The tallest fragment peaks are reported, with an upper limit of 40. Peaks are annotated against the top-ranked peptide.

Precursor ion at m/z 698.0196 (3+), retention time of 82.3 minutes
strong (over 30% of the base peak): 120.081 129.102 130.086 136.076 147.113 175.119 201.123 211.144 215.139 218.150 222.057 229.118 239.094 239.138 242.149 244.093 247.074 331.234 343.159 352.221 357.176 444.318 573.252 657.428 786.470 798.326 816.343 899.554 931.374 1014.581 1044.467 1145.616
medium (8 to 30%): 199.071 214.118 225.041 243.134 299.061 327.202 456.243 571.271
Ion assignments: 147.113 = y1, 218.150 = y2, 331.234 = y3, 444.318 = y4, 657.428 = y6, 786.470 = y7, 899.554 = y8, 1014.581 = y9, 1145.616 = y10, 242.149 = b2, 357.176 = b3, 573.252 = b5, 129.102 = y1-H2O, 130.086 = y1-NH3, 201.123 = y2-NH3, 816.343 = b8-H2O, 214.118 = internal-NV, 215.139 = internal-IE-CO, 229.118 = internal-DI, 243.134 = internal-IE, 244.093 = internal-QD, 247.074 = internal-MD, 327.202 = internal-NVI, 343.159 = internal-ENV, 456.243 = internal-IENV
Top candidate: IQDSESSSLMDIENVILAK
Match confidence: confident
Competing matches: none found
Mass error: -1.7 ppm
Intensity explained: 67%
Bond coverage: 12 of 18
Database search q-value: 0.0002
Source protein: Dynein axonemal intermediate chain 4 (Dnai4, E9PYY5)
Protein positions: 315-333
Observed mass: 2091.037 Da

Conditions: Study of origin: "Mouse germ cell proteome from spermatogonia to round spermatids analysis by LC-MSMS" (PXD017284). Derived from Mus musculus. Conditions of this sample: material: male germ cells; time: round spermatids; fraction: fraction 1. Proteolysis was carried out with trypsin. Spectra were recorded on Q Exactive HF using HCD fragmentation.